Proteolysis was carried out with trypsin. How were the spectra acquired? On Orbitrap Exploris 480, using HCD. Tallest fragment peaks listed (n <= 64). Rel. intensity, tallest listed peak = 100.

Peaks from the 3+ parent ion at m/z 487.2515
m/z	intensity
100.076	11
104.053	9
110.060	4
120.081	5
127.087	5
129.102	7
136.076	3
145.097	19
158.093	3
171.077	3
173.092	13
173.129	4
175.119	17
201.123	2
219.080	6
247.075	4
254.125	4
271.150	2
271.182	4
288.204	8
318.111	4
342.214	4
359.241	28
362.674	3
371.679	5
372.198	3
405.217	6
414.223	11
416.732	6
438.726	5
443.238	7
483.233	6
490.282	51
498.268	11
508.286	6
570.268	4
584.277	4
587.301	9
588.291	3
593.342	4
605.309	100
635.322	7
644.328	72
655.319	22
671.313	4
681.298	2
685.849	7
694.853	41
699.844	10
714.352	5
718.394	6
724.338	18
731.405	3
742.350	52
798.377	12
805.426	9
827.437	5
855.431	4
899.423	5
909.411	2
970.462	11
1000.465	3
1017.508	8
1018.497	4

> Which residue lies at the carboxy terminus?
Arginine, R.

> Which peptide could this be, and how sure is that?
ATNRPDSIDMALR - 99%

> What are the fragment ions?
605.309 y5
644.328 y11^2+
742.350 b7
490.282 y4
694.853 y12^2+
359.241 y3
655.319 b6
145.097 a2
724.338 b7-18
175.119 y1
173.092 b2
970.462 b9
805.426 y7
587.301 y10^2+
104.053 imm. M
1017.508 y9
288.204 y2
635.322 y11-18^2+
685.849 y12-18^2+
443.238 b4
718.394 y6
483.233 int(NRPD)
219.080 int(DM-28)
714.352 a7
827.437 a8
371.679 b7^2+
855.431 b8
318.111 int(DMA)
247.075 int(DM)
173.129 int(SI-28)
342.214 y3-17
362.674 b7-18^2+
372.198 int(TNR)
158.093 y1-17
201.123 int(SI)
271.150 int(NR)